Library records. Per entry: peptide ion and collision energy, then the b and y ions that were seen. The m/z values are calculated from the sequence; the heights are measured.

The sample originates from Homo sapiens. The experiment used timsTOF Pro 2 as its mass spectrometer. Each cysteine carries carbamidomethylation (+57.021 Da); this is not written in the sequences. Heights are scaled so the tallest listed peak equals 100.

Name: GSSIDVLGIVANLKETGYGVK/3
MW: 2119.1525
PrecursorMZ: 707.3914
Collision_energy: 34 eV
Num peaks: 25
460.204 12 b(5)
466.266 19 y(4)
554.803 29 y(10)^2+
559.272 16 b(6)
590.322 25 y(11)^2+
624.335 16 y(6)
639.856 32 y(12)^2+
696.398 39 y(13)^2+
724.909 100 y(14)^2+
729.378 19 b(8)
748.920 30 b(15)^2+
753.378 43 y(7)
781.451 24 y(15)^2+
799.443 17 b(16)^2+
830.985 26 y(16)^2+
842.462 18 b(9)
881.473 25 y(8)
888.499 51 y(17)^2+
945.041 28 y(18)^2+
988.557 17 y(19)^2+
994.557 16 y(9)
1108.600 5 y(10)
1179.637 11 y(11)
1278.705 14 y(12)
1448.811 16 y(14)

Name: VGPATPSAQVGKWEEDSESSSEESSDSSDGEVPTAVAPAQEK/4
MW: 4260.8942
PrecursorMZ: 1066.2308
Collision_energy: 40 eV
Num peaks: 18
426.235 36 b(5)
475.251 52 y(4)
506.277 63 y(10)^2+
547.304 11 b(12)^2+
555.811 14 y(11)^2+
572.304 57 y(5)
643.341 33 y(6)
742.409 53 y(7)
769.386 78 b(15)^2+
813.446 33 y(8)
914.494 42 y(9)
1011.547 37 y(10)
1110.493 100 y(22)^2+
1194.527 53 b(23)^2+
1281.559 40 b(25)^2+
1339.073 64 b(26)^2+
1576.650 41 b(31)^2+
1626.185 50 b(32)^2+

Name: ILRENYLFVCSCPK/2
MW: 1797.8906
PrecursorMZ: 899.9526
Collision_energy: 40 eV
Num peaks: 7
651.259 100 y(5)
750.327 44 y(6)
789.425 53 b(6)
897.396 63 y(7)
902.509 32 b(7)
1148.646 32 b(9)
1395.709 38 b(11)

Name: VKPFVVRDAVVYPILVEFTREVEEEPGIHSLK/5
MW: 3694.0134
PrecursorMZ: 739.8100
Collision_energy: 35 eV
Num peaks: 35
260.197 22 y(2)
325.223 25 b(3)
347.229 17 y(3)
376.227 61 y(7)^2+
472.292 16 b(4)
484.288 15 y(4)
505.269 30 y(9)^2+
556.335 100 b(10)^2+
597.372 20 y(5)
605.869 73 b(11)^2+
654.393 34 y(6)
687.401 74 b(12)^2+
735.927 54 b(13)^2+
751.446 96 y(7)
792.469 54 b(14)^2+
812.420 16 y(14)^2+
849.011 16 b(15)^2+
880.489 31 y(8)
885.955 31 y(15)^2+
898.545 15 b(16)^2+
950.476 82 y(16)^2+
1000.010 42 y(17)^2+
1009.531 19 y(9)
1012.594 14 b(9)
1056.552 92 y(18)^2+
1111.662 25 b(10)
1113.094 28 y(19)^2+
1138.574 19 y(10)
1161.621 33 y(20)^2+
1165.175 14 b(20)^2+
1210.731 16 b(11)
1243.152 22 y(21)^2+
1292.687 25 y(22)^2+
1373.794 16 b(12)
1408.273 17 b(24)^2+

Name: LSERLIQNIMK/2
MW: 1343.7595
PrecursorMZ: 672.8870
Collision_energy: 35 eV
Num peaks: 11
278.153 46 y(2)
486.267 38 b(4)
505.280 49 y(4)
633.339 37 y(5)
712.435 39 b(6)
746.423 26 y(6)
840.494 100 b(7)
859.507 32 y(7)
954.537 56 b(8)
1067.621 37 b(9)
1198.661 46 b(10)

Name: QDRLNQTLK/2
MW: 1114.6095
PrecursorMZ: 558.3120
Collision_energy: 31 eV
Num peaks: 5
361.245 85 y(3)
627.321 100 b(5)
755.379 77 b(6)
856.427 48 b(7)
969.511 43 b(8)

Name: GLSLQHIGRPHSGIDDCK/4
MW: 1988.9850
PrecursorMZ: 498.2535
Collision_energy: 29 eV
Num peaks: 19
307.143 100 y(2)
354.155 52 y(6)^2+
422.170 25 y(3)
499.287 83 b(5)
514.727 88 y(9)^2+
537.197 50 y(4)
592.777 63 y(10)^2+
621.288 58 y(11)^2+
636.346 41 b(6)
650.281 54 y(5)
677.830 92 y(12)^2+
707.303 29 y(6)
746.360 74 y(13)^2+
794.335 36 y(7)
810.389 76 y(14)^2+
866.931 75 y(15)^2+
931.394 21 y(8)
1028.447 23 y(9)
1241.569 44 y(11)

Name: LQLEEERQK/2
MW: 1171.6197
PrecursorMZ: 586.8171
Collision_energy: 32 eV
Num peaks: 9
242.150 49 b(2)
355.234 40 b(3)
431.272 44 y(3)
560.315 54 y(4)
689.358 15 y(5)
818.400 50 y(6)
931.484 100 y(7)
1026.521 25 b(8)
1059.543 36 y(8)

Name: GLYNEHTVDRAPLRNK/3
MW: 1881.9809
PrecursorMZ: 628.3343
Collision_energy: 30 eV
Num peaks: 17
334.176 14 b(3)
427.770 22 y(7)^2+
448.219 21 b(4)
534.817 29 y(9)^2+
577.262 8 b(5)
585.341 36 y(10)^2+
627.394 21 y(5)
653.871 25 y(11)^2+
698.431 21 y(6)
714.321 20 b(6)
718.392 10 y(12)^2+
775.413 35 y(13)^2+
815.368 13 b(7)
854.532 8 y(7)
856.945 100 y(14)^2+
913.487 21 y(15)^2+
1029.464 14 b(9)

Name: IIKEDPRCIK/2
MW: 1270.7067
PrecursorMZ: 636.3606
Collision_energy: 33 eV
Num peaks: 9
484.313 57 b(4)
599.340 57 b(5)
673.381 100 y(5)
788.408 27 y(6)
917.451 37 y(7)
1012.524 30 b(8)
1045.546 48 y(8)
1125.609 7 b(9)
1158.630 55 y(9)

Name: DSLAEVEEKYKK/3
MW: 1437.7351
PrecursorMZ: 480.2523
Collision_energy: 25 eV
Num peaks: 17
275.208 8 y(2)
316.150 11 b(3)
387.187 16 b(4)
412.729 22 y(6)^2+
438.271 14 y(3)
462.263 18 y(7)^2+
526.785 45 y(8)^2+
562.303 100 y(9)^2+
566.366 13 y(4)
615.298 12 b(6)
618.845 14 y(10)^2+
662.361 13 y(11)^2+
695.409 13 y(5)
824.451 13 y(6)
923.520 35 y(7)
1052.562 4 y(8)
1123.599 8 y(9)

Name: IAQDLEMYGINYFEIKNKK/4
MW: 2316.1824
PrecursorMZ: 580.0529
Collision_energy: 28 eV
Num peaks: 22
313.187 53 b(3)
380.240 47 y(6)^2+
389.251 16 y(3)
428.214 30 b(4)
453.774 36 y(7)^2+
517.346 48 y(4)
541.298 38 b(5)
592.327 54 y(9)^2+
630.430 25 y(5)
648.869 69 y(10)^2+
670.341 31 b(6)
677.380 100 y(11)^2+
758.912 41 y(12)^2+
759.472 24 y(6)
801.381 35 b(7)
824.432 42 y(13)^2+
888.953 51 y(14)^2+
906.541 34 y(7)
945.495 41 y(15)^2+
964.444 22 b(8)
1069.604 20 y(8)
1183.647 45 y(9)

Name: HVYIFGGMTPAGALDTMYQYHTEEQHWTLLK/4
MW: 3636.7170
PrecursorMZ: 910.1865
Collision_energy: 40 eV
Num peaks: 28
260.197 35 y(2)
387.700 32 b(7)^2+
400.198 43 b(3)
453.221 71 b(8)^2+
474.329 41 y(4)
503.744 74 b(9)^2+
616.300 81 b(12)^2+
651.819 56 b(13)^2+
660.408 24 y(5)
717.372 34 b(6)
774.393 81 b(7)
797.467 27 y(6)
816.398 60 b(16)^2+
905.434 47 b(8)
925.525 30 y(7)
938.455 7 y(14)^2+
963.450 52 b(18)^2+
1003.975 91 y(15)^2+
1006.482 61 b(9)
1112.012 61 y(17)^2+
1168.554 39 y(18)^2+
1174.571 23 b(11)
1177.540 42 b(21)^2+
1183.611 65 y(9)
1232.584 66 y(20)^2+
1268.102 100 y(21)^2+
1302.630 55 b(13)
1316.629 64 y(22)^2+

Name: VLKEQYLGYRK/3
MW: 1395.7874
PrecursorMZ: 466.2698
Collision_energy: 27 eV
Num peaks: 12
299.682 62 b(5)^2+
381.213 49 b(6)^2+
470.297 61 b(4)
523.299 91 y(4)
592.825 100 y(9)^2+
598.356 42 b(5)
636.383 26 y(5)
649.367 75 y(10)^2+
761.419 50 b(6)
799.446 48 y(6)
927.505 47 y(7)
1056.547 56 y(8)